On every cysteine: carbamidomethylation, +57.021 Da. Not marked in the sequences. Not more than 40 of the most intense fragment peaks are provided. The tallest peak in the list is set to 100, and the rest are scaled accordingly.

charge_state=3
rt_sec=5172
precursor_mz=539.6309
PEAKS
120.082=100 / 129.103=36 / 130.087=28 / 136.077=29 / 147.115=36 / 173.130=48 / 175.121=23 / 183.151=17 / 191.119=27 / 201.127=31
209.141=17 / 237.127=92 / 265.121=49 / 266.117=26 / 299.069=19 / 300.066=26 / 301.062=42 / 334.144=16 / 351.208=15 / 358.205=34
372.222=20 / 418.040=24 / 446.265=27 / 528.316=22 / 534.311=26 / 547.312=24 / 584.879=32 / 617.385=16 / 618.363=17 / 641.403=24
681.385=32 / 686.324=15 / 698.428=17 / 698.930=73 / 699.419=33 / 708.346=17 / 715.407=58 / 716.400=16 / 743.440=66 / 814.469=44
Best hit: QMTDVLLTPATDALK
Estimated probability: 90%
Alternatives: n/a
Modified residues: none; Formula: C70H121N17O24S; Monoisotopic mass: 1615.8491 Da; Share of listed intensity explained: 20%; Protein match: Nuclear pore complex protein Nup93 (NUP93, Q8N1F7); Residues: 229-243; Precursor neutral mass: 1615.871 Da
Identified fragments: y1-H2O (129.103), y1-NH3 (130.087), y1 (147.115), y7^2 (358.205), y4 (446.265), y5 (547.312), y6 (618.363), y7 (715.407)

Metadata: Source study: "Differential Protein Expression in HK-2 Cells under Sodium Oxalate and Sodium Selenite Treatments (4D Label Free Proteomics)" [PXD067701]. Sample organism: Homo sapiens. Urea lysis, FASP trypsin digestion; nanoLC (EASY nLC 1200, 30 cm C18, 150 min gradient) on Q Exactive HF-X, data-dependent acquisition, HCD top 60. Recorded for this sample: strain: HK-2; material: cells. The proteins had been digested by trypsin. Frag. method: HCD.